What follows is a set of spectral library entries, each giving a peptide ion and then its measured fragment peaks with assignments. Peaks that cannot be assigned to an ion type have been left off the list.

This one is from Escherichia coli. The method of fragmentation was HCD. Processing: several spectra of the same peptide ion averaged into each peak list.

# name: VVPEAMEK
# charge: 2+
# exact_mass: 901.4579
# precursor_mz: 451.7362
Peak m/z	INTENSITY	ion
171.149	999	a2
704.328	655	y6
129.102	505	y1-H2O
352.668	282	y6²⁺
199.144	255	b2
147.113	233	y1
478.233	230	y4
298.139	225	internal-PEA
227.102	156	internal-PE
130.086	131	y1-NH3
607.276	125	y5
199.107	119	internal-PE-CO
558.222	101	internal-PEAME
429.179	93	internal-PEAM
407.195	81	y3
276.155	63	y2
258.145	62	y2-H2O
261.090	32	internal-ME
201.087	23	internal-EA
233.095	15	internal-ME-CO
How sure: secure